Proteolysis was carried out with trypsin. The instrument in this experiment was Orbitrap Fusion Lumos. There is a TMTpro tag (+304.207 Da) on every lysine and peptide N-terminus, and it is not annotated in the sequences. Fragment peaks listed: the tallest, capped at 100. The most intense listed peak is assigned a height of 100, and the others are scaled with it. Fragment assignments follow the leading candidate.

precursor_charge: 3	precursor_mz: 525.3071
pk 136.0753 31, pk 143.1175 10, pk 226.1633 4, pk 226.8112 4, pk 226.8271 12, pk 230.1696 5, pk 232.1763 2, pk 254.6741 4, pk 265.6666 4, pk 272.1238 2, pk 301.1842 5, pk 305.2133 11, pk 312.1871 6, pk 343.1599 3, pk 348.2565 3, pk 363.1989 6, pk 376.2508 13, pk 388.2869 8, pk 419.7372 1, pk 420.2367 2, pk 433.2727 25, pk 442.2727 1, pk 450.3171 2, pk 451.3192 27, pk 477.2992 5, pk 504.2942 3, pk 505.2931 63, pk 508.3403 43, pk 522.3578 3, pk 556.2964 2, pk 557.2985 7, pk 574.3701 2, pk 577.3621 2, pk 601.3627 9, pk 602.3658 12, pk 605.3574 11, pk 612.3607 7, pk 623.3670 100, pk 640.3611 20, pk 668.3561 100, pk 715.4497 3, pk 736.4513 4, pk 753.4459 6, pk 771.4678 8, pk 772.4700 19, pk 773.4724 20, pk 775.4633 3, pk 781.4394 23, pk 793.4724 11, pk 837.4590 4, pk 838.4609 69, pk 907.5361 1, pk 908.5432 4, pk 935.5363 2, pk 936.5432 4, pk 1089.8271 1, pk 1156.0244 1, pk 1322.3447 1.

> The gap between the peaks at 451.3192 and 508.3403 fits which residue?
Delta = 57.0211; match: glycine (G) (residue mass 57.0215).

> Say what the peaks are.
- y3, 623.3670
- b3, 668.3561
- b5, 838.4609
- b2, 505.2931
- y2, 508.3403
- immonium Y, 136.0753
- y1, 451.3192
- b4, 781.4394
- a3, 640.3611
- b1, 376.2508
- y3-H2O, 605.3574
- whole tag, 305.2133
- y5, 793.4724
- y3^2, 312.1871
- a4, 753.4459
- a2, 477.2992
- y1^2, 226.1633
- y2^2, 254.6741
- y4, 736.4513
- a1, 348.2565
- internal GLN(deam)G, 343.1599

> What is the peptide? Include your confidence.
1) AEYLGLN(deam)GK, 99%

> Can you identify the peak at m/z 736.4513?
The peak at m/z 736.4513 comes from y4, that is, the last 4 residues (LNGK), charge 1+.

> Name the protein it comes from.
Uncharacterized protein TP-0789 domain-containing protein (Bd3159, Q6MIJ7), residues 164 to 172.